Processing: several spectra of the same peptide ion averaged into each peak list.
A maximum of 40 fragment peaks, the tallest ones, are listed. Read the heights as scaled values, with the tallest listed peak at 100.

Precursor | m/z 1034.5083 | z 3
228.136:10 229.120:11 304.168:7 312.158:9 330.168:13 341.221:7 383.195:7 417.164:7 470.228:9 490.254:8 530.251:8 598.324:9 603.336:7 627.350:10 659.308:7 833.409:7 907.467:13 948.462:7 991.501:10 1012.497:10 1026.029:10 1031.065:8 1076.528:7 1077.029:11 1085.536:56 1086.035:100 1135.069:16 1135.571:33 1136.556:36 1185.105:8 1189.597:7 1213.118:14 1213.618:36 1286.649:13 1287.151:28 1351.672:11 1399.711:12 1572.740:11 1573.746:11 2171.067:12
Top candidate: LDTAEFGVVPGVTDKGYYTNSFHLDVEK
How sure: 0.90
Modifications: none; Intensity explained: 68%; Protein match: Anaerobic ribonucleoside-triphosphate reductase (nrdD, P28903); Order not fixed by the main ion series: L1-D2, A4-E5, G7-V8, P10-K15, G16-Y18, T19-H23, D25-K28
Marked peaks:
- b(2), 229.120
- internal FGV, 304.168
- b(3)-18, 312.158
- b(3), 330.168
- b(4)-18, 383.195
- internal DTAE, 417.164
- internal PGVTD, 470.228
- y(4), 490.254
- b(5), 530.251
- internal PGVTDK, 598.324
- y(5), 603.336
- b(6)-18, 659.308
- b(8), 833.409
- b(18)-17^2, 948.462
- y(19)-18^2, 1076.528
- y(19)-17^2, 1077.029
- y(19)^2, 1085.536
- y(19)^2 iso1, 1086.035
- y(20)^2, 1135.069
- y(20)^2 iso1, 1135.571
- y(10), 1189.597
- y(22)^2, 1213.118
- y(22)^2 iso1, 1213.618
- y(13), 1572.740
- y(13) iso1, 1573.746

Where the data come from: The sample was prepared from Escherichia coli. The fragments were produced by HCD.